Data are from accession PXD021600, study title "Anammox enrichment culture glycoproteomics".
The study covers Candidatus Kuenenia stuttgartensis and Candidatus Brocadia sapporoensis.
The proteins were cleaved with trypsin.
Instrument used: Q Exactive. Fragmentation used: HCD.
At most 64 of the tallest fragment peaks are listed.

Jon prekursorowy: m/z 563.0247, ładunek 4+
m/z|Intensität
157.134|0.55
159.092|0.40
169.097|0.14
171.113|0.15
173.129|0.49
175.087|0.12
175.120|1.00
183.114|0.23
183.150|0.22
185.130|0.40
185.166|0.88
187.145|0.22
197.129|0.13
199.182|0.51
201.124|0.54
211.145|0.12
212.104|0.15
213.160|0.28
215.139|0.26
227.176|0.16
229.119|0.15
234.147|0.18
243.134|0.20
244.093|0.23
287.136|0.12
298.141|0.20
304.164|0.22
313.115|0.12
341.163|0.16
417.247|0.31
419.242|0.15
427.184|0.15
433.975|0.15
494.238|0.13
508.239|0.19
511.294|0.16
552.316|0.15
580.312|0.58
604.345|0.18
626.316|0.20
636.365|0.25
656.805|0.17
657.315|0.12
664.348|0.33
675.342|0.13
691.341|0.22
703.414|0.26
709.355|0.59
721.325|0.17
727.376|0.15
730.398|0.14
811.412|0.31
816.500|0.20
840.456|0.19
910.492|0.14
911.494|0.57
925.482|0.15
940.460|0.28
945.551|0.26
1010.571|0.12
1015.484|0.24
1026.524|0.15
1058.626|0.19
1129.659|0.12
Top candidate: PGWLDTHHAPAEEVEYIER
How sure: firm, 99%
Alternatives: none close
Modified residues: none; Formula: C101H145N27O32; Theoretical neutral mass: 2248.0549 Da; Precursor mass error: +6.6 ppm; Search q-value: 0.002; Specificity: one end was not made by the enzyme; Order not fixed by the main ion series: P1-W3, L4-A9, P10-E12
Peak labels: 159.092 is W immonium; 175.120 is y1; 287.136 is y2-NH3; 298.141 is int. PAE; 304.164 is y2; 341.163 is b3; 417.247 is y3; 427.184 is int. PAEE; 508.239 is b9^2; 580.312 is y4; 656.805 is b12^2; 691.341 is y5-H2O; 709.355 is y5; 721.325 is b13^2; 1015.484 is b9